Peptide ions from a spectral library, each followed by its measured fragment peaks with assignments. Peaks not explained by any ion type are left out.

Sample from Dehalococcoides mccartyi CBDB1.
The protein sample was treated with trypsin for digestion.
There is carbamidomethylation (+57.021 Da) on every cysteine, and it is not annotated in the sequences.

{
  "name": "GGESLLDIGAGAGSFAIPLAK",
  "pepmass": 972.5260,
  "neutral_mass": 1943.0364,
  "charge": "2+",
  "mz_array": [218.150,426.199,428.287,444.209,541.374,557.293,654.310,757.409,785.408,842.427,903.528,913.471,974.567,1031.592,1102.627,1159.647,1272.735,1314.641,1387.762,1500.842,1516.754],
  "intensity_array": [81,75,1000,98,59,69,151,58,93,71,148,68,72,292,156,791,206,67,271,99,90],
  "assignment": ["y2","b5-H2O","y4","b5","y5","b6","b7-H2O","a8","b8","b9","y9","b10","y10","y11","y12","y13","y14","b15-H2O","y15","y16","b17"]
}
Probability correct: 99%

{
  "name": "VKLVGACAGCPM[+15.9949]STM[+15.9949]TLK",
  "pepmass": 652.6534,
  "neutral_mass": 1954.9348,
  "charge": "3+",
  "mz_array": [129.102,133.043,147.113,228.170,232.075,249.090,289.096,341.256,438.729,440.324,470.728,550.743,551.242,568.379,609.332,646.642,696.362,728.413,799.449,843.394,856.472,876.452,940.449,1016.503,1157.511],
  "intensity_array": [93,78,81,69,54,48,67,68,132,135,1000,76,86,77,43,42,240,144,64,47,203,279,788,344,46],
  "assignment": ["y1-H2O","C(cam) immonium","y1","b2","int(AC)","int(TM[+15.9949])","int(GAC)","b3","y8-CH4SO(2+)","b4","y8(2+)","y9(2+)","y9(2+) isotope","b6","y5","precursor-H2O(3+)","y6","b7","b8","y7","b9","y8-CH4SO","y8","b10","y10"]
}
Probability correct: 99%

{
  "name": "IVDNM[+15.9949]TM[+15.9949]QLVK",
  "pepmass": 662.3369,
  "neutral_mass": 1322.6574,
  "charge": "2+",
  "mz_array": [129.102,130.087,147.113,185.165,213.160,228.171,230.077,246.181,328.187,359.266,377.114,432.721,442.230,487.324,498.747,547.747,556.261,589.267,605.795,630.340,634.362,653.336,653.827,671.406,735.409,882.446,932.490,947.396,948.384,965.408,996.482,1047.514,1078.484,1093.506,1094.495,1111.514,1146.588,1177.562,1210.577],
  "intensity_array": [62,119,220,764,346,31,54,179,100,63,44,44,38,81,68,30,73,38,107,37,48,61,71,41,237,111,82,40,57,92,194,469,45,46,67,1000,37,33,84],
  "assignment": ["y1-H2O","y1-NH3","y1","a2","b2","y2-H2O","int(DN)","y2","b3","y3","int(DNM[+15.9949])","y7-H2O(2+)","b4","y4","y8(2+)","y9-NH3(2+)","y9(2+)","b5","y10(2+)","precursor-CH4SO(2+)","y5","precursor-H2O(2+)","precursor-NH3(2+)","y6-CH4SO","y6","y7","y8-CH4SO","b8-H2O","b8-NH3","b8","y8","y9-CH4SO","b9","y9-H2O","y9-NH3","y9","y10-CH4SO","b10","y10"]
}
Probability correct: 99%

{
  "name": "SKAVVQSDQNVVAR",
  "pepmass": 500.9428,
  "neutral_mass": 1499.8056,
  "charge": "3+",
  "mz_array": [158.093,175.072,175.119,203.067,216.134,228.135,229.130,244.093,246.157,269.161,270.182,287.172,307.188,327.203,331.125,345.225,358.245,368.229,386.240,399.210,430.193,444.293,457.315,485.308,520.264,529.268,541.310,558.337,596.343,613.366,669.367,686.396,700.398,784.396,801.423,815.428,870.446,871.429,888.452,943.490,1057.529],
  "intensity_array": [33,39,213,66,124,140,40,42,298,43,31,50,91,139,43,1000,44,39,371,32,39,421,56,362,42,67,51,571,58,132,185,289,64,46,112,98,55,105,479,71,174],
  "assignment": ["y1-NH3","int(SD-CO)","y1","int(SD)","b2","int(VQ)","y2-NH3","int(DQ)","y2","b3-H2O","int(AVV)","b3","b6(2+)","int(VVQ)","int(QSD)","y3","a4","b4-H2O","b4","b8-H2O(2+)","int(VQSD)","y4","a5","b5","b10-H2O(2+)","b10(2+)","y5-NH3","y5","b6-NH3","b6","y6-NH3","y6","b7","y7-NH3","y7","b8","y8-H2O","y8-NH3","y8","b9","b10"]
}
Probability correct: 98%

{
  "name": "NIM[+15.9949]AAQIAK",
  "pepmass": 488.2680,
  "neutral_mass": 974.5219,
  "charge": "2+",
  "mz_array": [129.102,130.087,147.113,200.140,218.150,228.135,331.234,342.706,374.706,375.170,384.225,418.175,431.247,456.270,459.292,500.221,530.328,601.367,684.404,748.403],
  "intensity_array": [161,44,85,1000,113,203,51,50,79,70,35,69,136,81,72,30,141,443,430,890],
  "assignment": ["y1-H2O","y1-NH3","y1","a2","y2","b2","y3","y7-CH4SO(2+)","y7(2+)","b3","int(AAQI)","int(M[+15.9949]AAQ)","y8(2+)","precursor-CH4SO(2+)","y4","b5-NH3","y5","y6","y7-CH4SO","y7"]
}
Probability correct: 99%